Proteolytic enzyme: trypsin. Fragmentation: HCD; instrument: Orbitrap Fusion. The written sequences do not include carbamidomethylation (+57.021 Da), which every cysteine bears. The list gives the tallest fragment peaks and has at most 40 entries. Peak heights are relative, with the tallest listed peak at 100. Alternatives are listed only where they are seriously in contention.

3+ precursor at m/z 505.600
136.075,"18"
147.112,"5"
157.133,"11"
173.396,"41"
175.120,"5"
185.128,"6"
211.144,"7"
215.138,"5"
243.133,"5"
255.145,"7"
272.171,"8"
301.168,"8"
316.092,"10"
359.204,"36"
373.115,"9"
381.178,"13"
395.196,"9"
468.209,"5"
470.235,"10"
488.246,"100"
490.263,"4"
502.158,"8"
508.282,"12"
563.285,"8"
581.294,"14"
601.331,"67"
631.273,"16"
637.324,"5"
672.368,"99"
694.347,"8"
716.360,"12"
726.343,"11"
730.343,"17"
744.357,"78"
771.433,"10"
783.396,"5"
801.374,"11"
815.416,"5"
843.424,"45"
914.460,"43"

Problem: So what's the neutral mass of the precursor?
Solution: 1513.778 Da, i.e. (m/z − 1.00728) × 3.

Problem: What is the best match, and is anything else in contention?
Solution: IPPGESYVAIESPR
Chance of being right: 98%

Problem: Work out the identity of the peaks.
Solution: 136.08 Imm-Y, 157.13 int(AI-CO), 175.12 y1, 185.13 int(AI), 211.14 b2, 215.14 int(IE-CO), 243.13 int(IE), 255.15 y2-NH3, 272.17 y2, 301.17 y5 2+, 359.20 y3, 381.18 int(PPGE), 468.21 int(PPGES), 470.24 y4-H2O, 488.25 y4, 563.29 b6-H2O, 581.29 b6, 601.33 y5, 631.27 int(PPGESY), 672.37 y6, 716.36 a7, 726.34 b7-H2O, 744.36 b7, 771.43 y7, 843.42 b8, 914.46 b9

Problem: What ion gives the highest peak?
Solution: m/z 488.246 represents y4, namely the last 4 residues (ESPR), charge 1+.

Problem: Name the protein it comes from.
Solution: NADH-quinone oxidoreductase subunit D (nqo4, A0A0D8FXH2), residues 378 to 391.